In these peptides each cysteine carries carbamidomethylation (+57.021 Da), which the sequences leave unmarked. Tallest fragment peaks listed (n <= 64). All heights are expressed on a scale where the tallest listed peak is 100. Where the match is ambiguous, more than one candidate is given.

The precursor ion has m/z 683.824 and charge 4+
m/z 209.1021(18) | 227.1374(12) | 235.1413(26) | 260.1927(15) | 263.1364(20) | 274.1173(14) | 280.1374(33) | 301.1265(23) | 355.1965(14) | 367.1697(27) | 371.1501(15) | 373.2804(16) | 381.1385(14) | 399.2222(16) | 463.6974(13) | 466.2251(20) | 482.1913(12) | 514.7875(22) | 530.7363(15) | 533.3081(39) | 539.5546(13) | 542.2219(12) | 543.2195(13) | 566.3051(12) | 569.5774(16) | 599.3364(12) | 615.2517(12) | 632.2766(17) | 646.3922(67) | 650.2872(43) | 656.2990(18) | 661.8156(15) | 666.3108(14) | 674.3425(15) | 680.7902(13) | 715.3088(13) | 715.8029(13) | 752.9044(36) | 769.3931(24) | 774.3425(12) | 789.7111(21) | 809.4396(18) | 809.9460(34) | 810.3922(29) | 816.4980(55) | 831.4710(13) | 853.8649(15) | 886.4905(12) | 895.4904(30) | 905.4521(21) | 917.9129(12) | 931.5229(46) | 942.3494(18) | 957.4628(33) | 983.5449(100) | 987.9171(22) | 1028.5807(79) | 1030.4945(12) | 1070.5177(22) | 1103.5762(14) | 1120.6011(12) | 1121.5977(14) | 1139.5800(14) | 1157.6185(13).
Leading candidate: AHASPADLCHYHSQEPDGLICLLK, secure
PTMs: only the fixed ones | Calculated monoisotopic mass: 2731.2847 Da | Bond coverage: 15 of 23 | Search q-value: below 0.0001 | Source protein: Tyrosine-protein kinase SYK (Syk, P48025) | Organism: Mus musculus
Assigned peaks: 209.1021 [b2], 260.1927 [y2], 280.1374 [b3], 367.1697 [b4], 373.2804 [y3], 399.2222 [DGLI internal], 514.7875 [y9^2], 530.7363 [b10^2], 533.3081 [y4], 632.2766 [b7-H2O], 646.3922 [y5], 650.2872 [b7], 656.2990 [PDGLIC internal], 680.7902 [b12^2], 715.3088 [b13-H2O^2], 816.4980 [y7], 905.4521 [y15^2], 931.5229 [y8], 1028.5807 [y9], 1157.6185 [y10]

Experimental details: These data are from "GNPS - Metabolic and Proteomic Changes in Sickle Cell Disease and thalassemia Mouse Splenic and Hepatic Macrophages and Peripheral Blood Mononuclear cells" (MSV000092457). Derived from Mus musculus. Sample conditions: material: spleen macrophages; health: beta-thalassemia; genotype: Hbbth3/+ (heterozygous beta1/beta2 globin deletion). The protease used was trypsin. Tandem mass spectra were obtained on timsTOF Pro 2.